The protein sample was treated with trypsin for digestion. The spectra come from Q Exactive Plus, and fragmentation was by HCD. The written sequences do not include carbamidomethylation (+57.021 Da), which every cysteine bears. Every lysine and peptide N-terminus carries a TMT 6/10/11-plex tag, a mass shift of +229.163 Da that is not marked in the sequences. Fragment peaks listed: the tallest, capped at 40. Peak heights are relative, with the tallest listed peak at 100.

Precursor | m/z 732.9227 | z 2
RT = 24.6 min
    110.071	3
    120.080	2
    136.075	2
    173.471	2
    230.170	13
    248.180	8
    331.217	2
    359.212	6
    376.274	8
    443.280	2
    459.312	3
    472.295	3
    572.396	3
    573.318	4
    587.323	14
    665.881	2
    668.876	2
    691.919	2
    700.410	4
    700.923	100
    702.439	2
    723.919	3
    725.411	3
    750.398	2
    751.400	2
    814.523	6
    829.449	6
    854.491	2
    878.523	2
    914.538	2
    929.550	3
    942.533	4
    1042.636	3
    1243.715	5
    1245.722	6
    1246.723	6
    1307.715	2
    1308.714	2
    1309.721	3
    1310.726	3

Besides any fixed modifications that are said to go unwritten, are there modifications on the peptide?
Yes, it bears oxidation on M7.

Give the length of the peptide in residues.
8 residues.

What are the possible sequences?
  ELDIELM[+15.9949]K, probability 99%

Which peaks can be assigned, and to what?
tag ion = 230.170 | a1 = 331.217 | b1 = 359.212 | y1 = 376.274 | y2-CH4SO = 459.312 | b2 = 472.295 | y3-CH4SO = 572.396 | b3 = 587.323 | b4 = 700.410 | precursor-CH4SO(2+) = 700.923 | precursor-H2O(2+) = 723.919 | y5-CH4SO = 814.523 | b5 = 829.449 | y5 = 878.523 | a6 = 914.538 | y6-CH4SO = 929.550 | b6 = 942.533 | y7-CH4SO = 1042.636

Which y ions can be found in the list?
y1 and y5.

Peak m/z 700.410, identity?
The ion b4 accounts for m/z 700.410: the first 4 residues (ELDI), charge 1+.

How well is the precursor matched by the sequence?
-0.2 ppm, based on a calculated m/z of 732.9228.